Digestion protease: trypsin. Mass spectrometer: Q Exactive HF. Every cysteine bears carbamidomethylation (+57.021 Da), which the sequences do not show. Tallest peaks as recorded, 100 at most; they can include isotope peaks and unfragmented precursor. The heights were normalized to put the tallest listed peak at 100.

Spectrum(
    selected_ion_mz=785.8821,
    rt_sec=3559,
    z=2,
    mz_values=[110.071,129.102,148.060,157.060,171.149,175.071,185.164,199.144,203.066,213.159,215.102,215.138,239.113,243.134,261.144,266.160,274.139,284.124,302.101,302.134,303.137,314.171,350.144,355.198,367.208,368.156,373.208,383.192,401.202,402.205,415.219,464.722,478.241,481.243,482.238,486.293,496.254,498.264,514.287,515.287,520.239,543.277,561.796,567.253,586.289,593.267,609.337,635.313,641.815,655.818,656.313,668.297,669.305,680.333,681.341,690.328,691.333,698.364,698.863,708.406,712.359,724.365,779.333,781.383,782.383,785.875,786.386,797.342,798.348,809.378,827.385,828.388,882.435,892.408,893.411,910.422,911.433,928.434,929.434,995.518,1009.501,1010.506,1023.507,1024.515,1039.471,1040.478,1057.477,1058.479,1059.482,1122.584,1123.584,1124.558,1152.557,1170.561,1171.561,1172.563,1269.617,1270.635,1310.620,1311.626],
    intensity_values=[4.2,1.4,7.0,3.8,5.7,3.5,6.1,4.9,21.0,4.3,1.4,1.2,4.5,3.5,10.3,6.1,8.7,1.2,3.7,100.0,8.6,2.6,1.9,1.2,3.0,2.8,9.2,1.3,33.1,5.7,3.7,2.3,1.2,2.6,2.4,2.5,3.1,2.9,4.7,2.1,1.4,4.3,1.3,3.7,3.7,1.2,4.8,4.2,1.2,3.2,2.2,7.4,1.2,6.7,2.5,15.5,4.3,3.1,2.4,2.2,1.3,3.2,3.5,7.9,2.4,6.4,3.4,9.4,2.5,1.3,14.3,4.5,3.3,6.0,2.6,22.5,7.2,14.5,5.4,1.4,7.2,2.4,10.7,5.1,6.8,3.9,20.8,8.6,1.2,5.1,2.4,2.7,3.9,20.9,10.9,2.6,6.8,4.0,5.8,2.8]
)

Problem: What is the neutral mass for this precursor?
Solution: 1569.750 Da, calculated as (m/z − 1.00728) × 2.

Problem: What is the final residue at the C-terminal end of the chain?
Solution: Glutamate [E].

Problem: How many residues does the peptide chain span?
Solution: It has 14 residues.

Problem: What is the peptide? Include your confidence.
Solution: SDVVIETHKDGEIE
Conf.: 99%
Could also be: none

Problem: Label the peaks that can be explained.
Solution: 110.071 [immonium H], 148.060 [y1], 171.149 [int. VV-CO], 175.071 [a2], 185.164 [int. VI-CO], 199.144 [int. VV], 203.066 [b2], 213.159 [int. VI], 215.102 [int. DV], 239.113 [int. TH], 243.134 [y2-H2O], 261.144 [y2], 266.160 [int. HK], 274.139 [a3], 284.124 [b3-H2O], 302.134 [b3], 303.137 [b3 M+1], 314.171 [int. DVV], 350.144 [int. ETH-H2O], 367.208 [int. THK], 368.156 [int. ETH], 373.208 [a4], 383.192 [b4-H2O], 401.202 [b4], 402.205 [b4 M+1], 464.722 [y8++], 481.243 [int. IETH], 482.238 [int. THKD], 486.293 [a5], 496.254 [int. ETHK], 514.287 [b5], 515.287 [b5 M+1], 520.239 [y9-H2O++], 635.313 [y11++], 655.818 [b12++], 690.328 [y6], 691.333 [y6 M+1], 712.359 [b13++], 809.378 [y7-H2O], 827.385 [y7], 828.388 [y7 M+1], 910.422 [y8-H2O], 911.433 [y8-H2O M+1], 928.434 [y8], 929.434 [y8 M+1], 1039.471 [y9-H2O], 1040.478 [y9-H2O M+1], 1057.477 [y9], 1058.479 [y9 M+1], 1059.482 [y9 M+2], 1124.558 [b10], 1152.557 [y10-H2O], 1170.561 [y10], 1171.561 [y10 M+1], 1172.563 [y10 M+2], 1269.617 [y11], 1310.620 [b12], 1311.626 [b12 M+1]

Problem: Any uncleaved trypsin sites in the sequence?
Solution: 1, on the C-terminal side of K9.

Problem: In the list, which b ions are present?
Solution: b2, b3, b4, b5, b10, b12 and b13.

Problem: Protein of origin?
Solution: Ferredoxin (LOC100305932, C6SX81), residues 131 to 144.